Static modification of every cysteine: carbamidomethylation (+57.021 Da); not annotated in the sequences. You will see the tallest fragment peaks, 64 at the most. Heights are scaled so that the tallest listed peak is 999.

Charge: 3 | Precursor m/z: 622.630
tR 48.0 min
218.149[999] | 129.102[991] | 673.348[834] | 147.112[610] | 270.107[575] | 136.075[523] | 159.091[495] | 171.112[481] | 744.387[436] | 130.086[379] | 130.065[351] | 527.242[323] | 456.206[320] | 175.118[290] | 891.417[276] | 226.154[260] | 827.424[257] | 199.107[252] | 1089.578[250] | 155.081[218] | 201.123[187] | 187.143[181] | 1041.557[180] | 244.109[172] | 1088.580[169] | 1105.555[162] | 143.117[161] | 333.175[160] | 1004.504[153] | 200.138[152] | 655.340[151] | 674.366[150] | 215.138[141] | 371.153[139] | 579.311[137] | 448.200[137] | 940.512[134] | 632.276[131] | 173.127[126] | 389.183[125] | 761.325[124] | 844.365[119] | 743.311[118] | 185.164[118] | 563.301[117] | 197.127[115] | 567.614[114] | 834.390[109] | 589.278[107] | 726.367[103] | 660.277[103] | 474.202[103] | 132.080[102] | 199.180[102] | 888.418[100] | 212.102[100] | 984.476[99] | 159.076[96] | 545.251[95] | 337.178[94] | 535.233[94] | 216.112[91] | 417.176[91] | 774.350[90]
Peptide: TPGDFGWTLM[+15.9949]APKDDAK
Match confidence: 99%
Other possibilities: none close
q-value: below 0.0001
Residues whose order the peaks leave open: T1-P2, G3-D4, F5-W7, P12-K13
Assigned peaks: {"y1-H2O": 129.102, "y1-NH3": 130.086, "y1": 147.112, "internal-PG": 155.081, "Imm-W": 159.091, "a2": 171.112, "internal-TL-CO": 187.143, "internal-TL-H2O": 197.127, "b2": 199.107, "y2-H2O": 200.138, "y2-NH3": 201.123, "internal-TL": 215.138, "internal-GW-CO": 216.112, "y2": 218.149, "internal-PK": 226.154, "internal-GW": 244.109, "internal-PGD": 270.107, "y3": 333.175, "y6²⁺": 337.178, "b4": 371.153, "internal-PGDF": 417.176, "y4": 448.200, "internal-PKDD": 456.206, "internal-PKDDA": 527.242, "y6-H2O": 655.340, "internal-PGDFGW": 660.277, "y6": 673.348, "y7-H2O": 726.367, "b7-H2O": 743.311, "y7": 744.387, "b7": 761.325, "y8-CH4SO": 827.424, "y15²⁺": 834.390, "b8-H2O": 844.365, "y8": 891.417, "y9-CH4SO": 940.512, "y9": 1004.504, "y10-CH4SO": 1041.557, "y10": 1105.555}

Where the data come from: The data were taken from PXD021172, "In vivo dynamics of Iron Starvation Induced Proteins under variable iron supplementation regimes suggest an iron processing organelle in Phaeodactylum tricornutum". The sample was prepared from Phaeodactylum tricornutum. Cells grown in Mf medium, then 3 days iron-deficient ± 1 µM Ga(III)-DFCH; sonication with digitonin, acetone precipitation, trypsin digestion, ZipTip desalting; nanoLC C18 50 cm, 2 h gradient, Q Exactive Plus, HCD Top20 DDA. Sample conditions: material: cells. Proteins were cut into peptides with trypsin. MS instrument: Q Exactive Plus.